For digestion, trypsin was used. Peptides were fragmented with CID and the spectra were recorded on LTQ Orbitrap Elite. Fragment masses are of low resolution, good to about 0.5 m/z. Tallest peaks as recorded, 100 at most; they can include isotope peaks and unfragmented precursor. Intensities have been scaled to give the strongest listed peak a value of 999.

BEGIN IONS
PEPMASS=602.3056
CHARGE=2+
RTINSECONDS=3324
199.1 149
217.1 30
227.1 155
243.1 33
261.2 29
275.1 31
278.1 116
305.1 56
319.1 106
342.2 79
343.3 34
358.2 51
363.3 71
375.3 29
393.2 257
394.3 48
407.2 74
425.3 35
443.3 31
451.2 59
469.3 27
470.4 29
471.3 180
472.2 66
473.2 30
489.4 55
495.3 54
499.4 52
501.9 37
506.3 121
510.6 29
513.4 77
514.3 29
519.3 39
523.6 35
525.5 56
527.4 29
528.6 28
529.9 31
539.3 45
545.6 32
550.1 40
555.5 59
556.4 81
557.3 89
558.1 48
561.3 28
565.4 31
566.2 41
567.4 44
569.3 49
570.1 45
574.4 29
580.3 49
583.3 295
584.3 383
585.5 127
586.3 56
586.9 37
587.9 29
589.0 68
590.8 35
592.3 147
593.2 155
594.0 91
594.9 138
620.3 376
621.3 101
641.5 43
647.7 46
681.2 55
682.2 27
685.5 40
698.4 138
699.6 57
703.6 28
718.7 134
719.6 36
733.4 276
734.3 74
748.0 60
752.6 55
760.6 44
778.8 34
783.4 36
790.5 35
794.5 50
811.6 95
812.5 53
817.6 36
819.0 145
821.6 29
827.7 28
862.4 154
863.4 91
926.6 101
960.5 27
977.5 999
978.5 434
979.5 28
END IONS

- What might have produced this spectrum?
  {"LIDELNIDCR": 0.99}

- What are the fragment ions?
  199.1: a2, 227.1: b2, 278.1: y2, 342.2: b3, 393.2: y3, 394.3: y3 isotope, 443.3: a4, 471.3: b4, 472.2: b4 isotope, 506.3: y4, 556.4: a5, 584.3: b5, 585.5: b5 isotope, 593.2: p-H2O++, 620.3: y5, 621.3: y5 isotope, 698.4: b6, 699.6: b6 isotope, 733.4: y6, 734.3: y6 isotope, 794.5: b7-NH3, 811.6: b7, 812.5: b7 isotope, 862.4: y7, 863.4: y7 isotope, 926.6: b8, 977.5: y8, 978.5: y8 isotope

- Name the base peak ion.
  The signal at m/z 977.5 corresponds to y8, namely the last 8 residues (DELNIDCR), charge 1+.

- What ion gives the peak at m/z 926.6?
  The ion b8 accounts for m/z 926.6: the first 8 residues (LIDELNID), charge 1+.